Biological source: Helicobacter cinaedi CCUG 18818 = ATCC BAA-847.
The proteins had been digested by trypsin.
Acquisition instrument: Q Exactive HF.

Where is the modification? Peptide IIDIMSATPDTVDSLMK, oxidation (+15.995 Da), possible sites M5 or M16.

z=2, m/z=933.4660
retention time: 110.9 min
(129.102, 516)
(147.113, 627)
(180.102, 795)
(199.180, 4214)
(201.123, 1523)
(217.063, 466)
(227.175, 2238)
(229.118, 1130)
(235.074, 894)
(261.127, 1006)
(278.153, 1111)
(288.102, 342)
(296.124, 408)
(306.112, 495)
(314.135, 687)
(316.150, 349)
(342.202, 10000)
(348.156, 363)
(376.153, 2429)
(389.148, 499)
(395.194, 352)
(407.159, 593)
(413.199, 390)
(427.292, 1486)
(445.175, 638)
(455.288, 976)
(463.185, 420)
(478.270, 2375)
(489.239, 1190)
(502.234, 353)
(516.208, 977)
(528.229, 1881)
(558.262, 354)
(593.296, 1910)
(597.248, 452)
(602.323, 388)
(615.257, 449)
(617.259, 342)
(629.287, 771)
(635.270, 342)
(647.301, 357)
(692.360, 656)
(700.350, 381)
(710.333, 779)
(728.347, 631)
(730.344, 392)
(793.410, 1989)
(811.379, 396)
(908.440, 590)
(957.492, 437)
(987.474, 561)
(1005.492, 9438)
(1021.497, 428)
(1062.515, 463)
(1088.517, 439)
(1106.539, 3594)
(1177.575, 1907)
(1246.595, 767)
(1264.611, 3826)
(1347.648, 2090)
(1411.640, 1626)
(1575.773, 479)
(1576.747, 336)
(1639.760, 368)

The modification sits at M5, so the peptide is IIDIM(ox)SATPDTVDSLMK. y9 at 1005.492, y10 at 1106.539 and y12 at 1264.611 will fit M5 but will not fit M16.

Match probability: 99%
Assigned peaks: 129.102 (y1-H2O) | 147.113 (y1) | 199.180 (a2) | 201.123 (internal TV) | 217.063 (internal M(ox)S-H2O) | 227.175 (b2) | 229.118 (internal ID) | 235.074 (internal M(ox)S) | 261.127 (y2-NH3) | 278.153 (y2) | 288.102 (internal M(ox)SA-H2O) | 296.124 (internal TPD-H2O) | 306.112 (internal M(ox)SA) | 314.135 (internal TPD) | 316.150 (internal DTV) | 342.202 (b3) | 348.156 (internal IM(ox)S) | 376.153 (internal DIM(ox)) | 407.159 (internal M(ox)SAT) | 427.292 (a4) | 455.288 (b4) | 463.185 (internal DIM(ox)S) | 478.270 (y4) | 489.239 (internal IDIM(ox)) | 528.229 (internal PDTVD) | 593.296 (y5) | 602.323 (b5) | 692.360 (y6) | 793.410 (y7) | 811.379 (y15-H2O²⁺) | 908.440 (y8) | 987.474 (y9-H2O) | 1005.492 (y9) | 1106.539 (y10) | 1177.575 (y11) | 1246.595 (y12-H2O) | 1264.611 (y12) | 1347.648 (y13-CH4SO) | 1411.640 (y13) | 1639.760 (y15)